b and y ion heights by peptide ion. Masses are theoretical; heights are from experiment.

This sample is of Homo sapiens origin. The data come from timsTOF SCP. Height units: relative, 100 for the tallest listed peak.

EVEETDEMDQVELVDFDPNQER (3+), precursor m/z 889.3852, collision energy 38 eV
304.162 | 39 (y2)
322.162 | 100 (y5^2)
358.161 | 36 (b3)
432.220 | 36 (y3)
487.203 | 32 (b4)
510.723 | 71 (y8^2)
546.263 | 38 (y4)
560.257 | 71 (y9^2)
588.251 | 32 (b5)
616.799 | 39 (y10^2)
643.316 | 66 (y5)
703.278 | 62 (b6)
758.343 | 58 (y6)
832.321 | 42 (b7)
905.411 | 64 (y7)
917.917 | 54 (y15^2)
963.361 | 59 (b8)
1020.438 | 46 (y8)
1078.388 | 33 (b9)
1119.506 | 48 (y9)
1206.447 | 35 (b10)
1232.591 | 30 (y10)
1305.515 | 39 (b11)
1434.558 | 20 (b12)
1547.642 | 33 (b13)

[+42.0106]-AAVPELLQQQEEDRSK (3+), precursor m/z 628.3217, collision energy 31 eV
284.160 | 40 (b3)
381.213 | 43 (b4)
390.246 | 29 (y3)
505.273 | 50 (y4)
510.241 | 40 (y8^2)
574.271 | 59 (y9^2)
630.813 | 37 (y10^2)
634.315 | 26 (y5)
687.355 | 45 (y11^2)
751.876 | 45 (y12^2)
763.358 | 75 (y6)
800.402 | 74 (y13^2)
849.936 | 100 (y14^2)
885.455 | 33 (y15^2)
891.417 | 39 (y7)
1019.475 | 25 (y8)

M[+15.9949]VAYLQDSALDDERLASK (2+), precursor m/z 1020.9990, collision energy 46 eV
318.148 | 66 (b3)
481.212 | 79 (b4)
574.367 | 55 (y5)
594.296 | 47 (b5)
703.410 | 100 (y6)
722.354 | 65 (b6)
818.437 | 21 (y7)
837.381 | 72 (b7)
1117.585 | 38 (y10)